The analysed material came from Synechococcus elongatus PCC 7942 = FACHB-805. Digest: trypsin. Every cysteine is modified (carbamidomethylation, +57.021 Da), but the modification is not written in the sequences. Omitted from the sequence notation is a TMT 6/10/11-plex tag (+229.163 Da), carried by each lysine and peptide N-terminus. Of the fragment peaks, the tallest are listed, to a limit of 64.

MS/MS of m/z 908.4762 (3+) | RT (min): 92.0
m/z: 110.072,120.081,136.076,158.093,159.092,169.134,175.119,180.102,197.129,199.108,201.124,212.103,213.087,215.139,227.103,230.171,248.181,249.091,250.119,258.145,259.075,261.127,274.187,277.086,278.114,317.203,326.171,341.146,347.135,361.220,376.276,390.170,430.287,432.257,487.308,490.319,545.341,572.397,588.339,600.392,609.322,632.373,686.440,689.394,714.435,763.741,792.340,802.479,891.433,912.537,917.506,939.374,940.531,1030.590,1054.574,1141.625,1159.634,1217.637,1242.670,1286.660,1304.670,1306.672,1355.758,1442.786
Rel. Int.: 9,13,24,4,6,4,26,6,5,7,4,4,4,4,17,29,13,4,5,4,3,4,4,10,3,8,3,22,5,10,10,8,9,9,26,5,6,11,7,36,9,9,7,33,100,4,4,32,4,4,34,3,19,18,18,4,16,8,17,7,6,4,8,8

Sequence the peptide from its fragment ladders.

The precursor at m/z 908.4762, charge 3+, has a neutral mass of 2722.407 Da.

From the C-terminus, the y series, with water plus one proton (19.018) as its origin:
y1 175.119: +156.101 = R
y2 274.187: +99.068 = V
y3 361.220: +87.033 = S
y4 432.257: +71.037 = A
y5 545.341: +113.084 = L/I
y6 632.373: +87.032 = S
y7 689.394: +57.021 = G
y8 802.479: +113.085 = L/I
y9 917.506: +115.027 = D
y10 1030.590: +113.084 = L/I
y11 1159.634: +129.044 = E
y12 1306.672: +147.038 = M(+15.99)
Difference between MH+ and the last y ion: 1416.74 = a gap of unknown composition

The b series is read from the N-terminus and starts from a proton (1.007):
b1 317.203: +316.196 = S with the terminal +229.16
b2 430.287: +113.084 = L/I
b3 487.308: +57.021 = G
b4 600.392: +113.084 = L/I
b5 714.435: +114.043 = N
b7 940.531: +226.096 = a gap that could be E + P
b8 1054.574: +114.043 = N
b9 1217.637: +163.063 = Y
b10 1304.670: +87.033 = S

From b 1304.670, y 1306.672 and the neutral mass: 113.08 = L/I

Sequence with mass gaps: SLGLN<gap 226.096>NYSLM[Oxidation]ELDLGSLASVR. Any L could be I.

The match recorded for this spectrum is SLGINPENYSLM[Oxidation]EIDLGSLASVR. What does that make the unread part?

Gap 226.096 -> PE (226.095)
Whole peptide: calculated 2722.405 Da, measured 2722.407.

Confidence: high
Interpreted peaks:
- immonium Y, 136.076
- y1-17, 158.093
- y1, 175.119
- internal PE-28, 199.108
- internal SL, 201.124
- internal NP, 212.103
- internal PE, 227.103
- whole tag, 230.171
- internal M[Oxidation]E-28, 249.091
- internal NY-28, 250.119
- internal LGS, 258.145
- internal M[Oxidation]E-18, 259.075
- internal LM[Oxidation], 261.127
- y2, 274.187
- internal M[Oxidation]E, 277.086
- internal NY, 278.114
- b1, 317.203
- internal NPE, 341.146
- y3, 361.220
- internal LM[Oxidation]E, 390.170
- b2, 430.287
- y4, 432.257
- b3, 487.308
- y5, 545.341
- a4, 572.397
- b4, 600.392
- y6, 632.373
- a5, 686.440
- y7, 689.394
- b5, 714.435
- y8, 802.479
- a7, 912.537
- y9, 917.506
- b7, 940.531
- y10, 1030.590
- b8, 1054.574
- y11-18, 1141.625
- y11, 1159.634
- b9, 1217.637
- y12-64, 1242.670
- b10-18, 1286.660
- b10, 1304.670
- y12, 1306.672
- y13-64, 1355.758
- y14-64, 1442.786